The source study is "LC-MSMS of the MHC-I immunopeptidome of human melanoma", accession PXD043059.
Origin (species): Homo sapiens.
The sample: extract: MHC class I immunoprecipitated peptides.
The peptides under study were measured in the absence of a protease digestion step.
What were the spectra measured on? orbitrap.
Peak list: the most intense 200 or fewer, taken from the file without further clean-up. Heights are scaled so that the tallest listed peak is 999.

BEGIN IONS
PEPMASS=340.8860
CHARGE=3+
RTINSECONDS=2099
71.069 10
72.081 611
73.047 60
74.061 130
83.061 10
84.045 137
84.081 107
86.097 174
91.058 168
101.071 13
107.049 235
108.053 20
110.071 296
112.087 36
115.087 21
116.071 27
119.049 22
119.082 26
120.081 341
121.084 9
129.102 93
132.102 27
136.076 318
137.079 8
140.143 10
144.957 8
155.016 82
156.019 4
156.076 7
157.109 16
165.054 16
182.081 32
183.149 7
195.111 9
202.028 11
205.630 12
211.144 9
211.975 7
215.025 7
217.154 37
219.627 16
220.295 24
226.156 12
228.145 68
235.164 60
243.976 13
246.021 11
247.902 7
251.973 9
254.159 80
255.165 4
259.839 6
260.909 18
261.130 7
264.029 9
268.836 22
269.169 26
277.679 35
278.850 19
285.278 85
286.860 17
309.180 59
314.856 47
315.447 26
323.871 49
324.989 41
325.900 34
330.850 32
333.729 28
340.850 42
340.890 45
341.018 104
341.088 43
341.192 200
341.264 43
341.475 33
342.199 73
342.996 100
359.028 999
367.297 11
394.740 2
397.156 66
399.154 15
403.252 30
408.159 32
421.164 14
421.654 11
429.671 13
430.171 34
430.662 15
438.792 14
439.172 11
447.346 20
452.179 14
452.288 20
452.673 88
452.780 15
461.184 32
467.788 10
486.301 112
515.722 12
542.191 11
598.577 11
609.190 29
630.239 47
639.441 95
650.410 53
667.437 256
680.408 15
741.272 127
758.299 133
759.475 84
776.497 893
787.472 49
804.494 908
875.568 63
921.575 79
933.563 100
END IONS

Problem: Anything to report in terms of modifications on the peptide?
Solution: No modification to report.

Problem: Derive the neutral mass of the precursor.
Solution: 1019.636 Da = 3 × (m/z − 1.00728).

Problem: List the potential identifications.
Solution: RAARVIHVV, 95%

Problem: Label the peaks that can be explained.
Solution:
  217.154 y2
  228.145 b2
  277.679 b5^2+
  667.437 b6
  804.494 b7
  452.288 b8^2+
  269.169 b5-NH3^2+
  650.410 b6-NH3
  787.472 b7-NH3
  639.441 a6
  776.497 a7
  72.081 imm(V)
  86.097 imm(L/I)
  110.071 imm(H)
  112.087 imm(R-NH3)

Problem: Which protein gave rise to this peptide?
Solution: Catenin alpha-1 (CTNNA1, P35221), residues 548 to 556.

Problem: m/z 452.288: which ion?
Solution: You are looking at b8^2+ at m/z 452.288, which corresponds to the first 8 residues (RAARVIHV), charge 2+.